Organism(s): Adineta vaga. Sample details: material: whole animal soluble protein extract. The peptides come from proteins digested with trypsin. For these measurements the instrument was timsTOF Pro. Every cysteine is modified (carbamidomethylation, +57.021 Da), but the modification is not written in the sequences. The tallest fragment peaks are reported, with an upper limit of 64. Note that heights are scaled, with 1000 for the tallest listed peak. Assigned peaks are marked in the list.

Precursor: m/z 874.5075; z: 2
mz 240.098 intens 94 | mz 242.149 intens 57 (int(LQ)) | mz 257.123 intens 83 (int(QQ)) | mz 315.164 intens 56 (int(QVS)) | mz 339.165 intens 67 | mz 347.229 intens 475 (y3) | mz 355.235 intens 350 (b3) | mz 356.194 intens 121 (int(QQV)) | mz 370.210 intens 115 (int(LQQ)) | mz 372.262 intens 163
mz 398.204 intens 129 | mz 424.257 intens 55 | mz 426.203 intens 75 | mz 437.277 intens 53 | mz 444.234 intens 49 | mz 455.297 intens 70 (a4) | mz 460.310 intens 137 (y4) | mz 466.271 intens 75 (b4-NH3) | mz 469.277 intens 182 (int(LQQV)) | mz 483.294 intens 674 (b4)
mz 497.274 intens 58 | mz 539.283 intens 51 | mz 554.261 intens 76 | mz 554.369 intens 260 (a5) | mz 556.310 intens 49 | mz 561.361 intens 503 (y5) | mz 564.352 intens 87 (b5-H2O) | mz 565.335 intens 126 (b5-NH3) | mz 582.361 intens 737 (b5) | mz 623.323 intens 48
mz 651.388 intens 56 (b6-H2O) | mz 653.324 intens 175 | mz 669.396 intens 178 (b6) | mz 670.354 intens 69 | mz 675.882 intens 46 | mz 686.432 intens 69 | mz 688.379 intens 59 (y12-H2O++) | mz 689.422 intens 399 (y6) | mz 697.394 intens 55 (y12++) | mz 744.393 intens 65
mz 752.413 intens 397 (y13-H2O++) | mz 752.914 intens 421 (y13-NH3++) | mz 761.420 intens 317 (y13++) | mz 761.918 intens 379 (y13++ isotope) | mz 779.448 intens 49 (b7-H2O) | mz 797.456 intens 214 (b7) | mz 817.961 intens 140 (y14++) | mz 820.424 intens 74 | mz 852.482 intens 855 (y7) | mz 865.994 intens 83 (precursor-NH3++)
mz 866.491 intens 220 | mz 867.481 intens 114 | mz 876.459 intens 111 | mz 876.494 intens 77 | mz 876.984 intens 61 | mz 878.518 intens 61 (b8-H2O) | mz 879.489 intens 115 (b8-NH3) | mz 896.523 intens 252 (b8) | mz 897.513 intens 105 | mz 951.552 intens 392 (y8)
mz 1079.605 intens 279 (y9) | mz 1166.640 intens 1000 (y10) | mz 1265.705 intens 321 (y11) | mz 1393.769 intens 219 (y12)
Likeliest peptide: LLQQVSQVYQTISLK (prob. 99%)
PTMs: none
Matched intensity: 83%
Bond coverage: 12 of 14
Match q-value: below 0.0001
Order taken from the database: S13-K15